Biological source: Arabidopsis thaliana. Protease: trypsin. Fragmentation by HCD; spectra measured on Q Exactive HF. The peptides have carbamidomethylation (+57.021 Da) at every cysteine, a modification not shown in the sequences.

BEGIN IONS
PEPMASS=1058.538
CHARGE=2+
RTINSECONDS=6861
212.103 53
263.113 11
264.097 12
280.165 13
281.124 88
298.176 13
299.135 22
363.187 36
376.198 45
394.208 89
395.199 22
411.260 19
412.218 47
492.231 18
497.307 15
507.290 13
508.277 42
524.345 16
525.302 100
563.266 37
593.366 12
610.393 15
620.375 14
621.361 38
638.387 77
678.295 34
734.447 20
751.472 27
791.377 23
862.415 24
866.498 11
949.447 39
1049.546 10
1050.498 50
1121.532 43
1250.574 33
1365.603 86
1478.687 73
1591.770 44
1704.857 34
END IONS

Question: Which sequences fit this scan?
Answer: NPSILLLDEATSALDAESEK - 99%

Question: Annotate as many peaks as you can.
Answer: 363.187 (y3 +SEK), 492.231 (y4 +E), 563.266 (y5 +A), 678.295 (y6 +D), 791.377 (y7 +L), 862.415 (y8 +A), 949.447 (y9 +S), 1050.498 (y10 +T), 1121.532 (y11 +A), 1250.574 (y12 +E), 1365.603 (y13 +D), 1478.687 (y14 +L), 1591.770 (y15 +L), 1704.857 (y16 +L), 212.103 (b2 +NP), 299.135 (b3 +S), 412.218 (b4 +I), 525.302 (b5 +L), 638.387 (b6 +L), 751.472 (b7 +L), 866.498 (b8 +D), 281.124 (b3-H2O), 394.208 (b4-H2O), 507.290 (b5-H2O), 508.277 (b5-NH3), 620.375 (b6-H2O), 621.361 (b6-NH3), 734.447 (b7-NH3), 497.307 (a5), 610.393 (a6), 280.165 (internal PSI-H2O), 298.176 (internal PSI), 411.260 (internal PSIL), 524.345 (internal PSILL)

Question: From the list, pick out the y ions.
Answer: y3, y4, y5, y6, y7, y8, y9, y10, y11, y12, y13, y14, y15 and y16.

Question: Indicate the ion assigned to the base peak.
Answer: m/z: 525.302 | Ion: b5 | Description: the first 5 residues (NPSIL), charge 1+

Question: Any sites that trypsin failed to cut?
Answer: No.

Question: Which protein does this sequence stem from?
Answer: ABC transporter B family member 2 (ABCB2, Q8LPK2), residues 557 to 576 (shared; other genes: 10).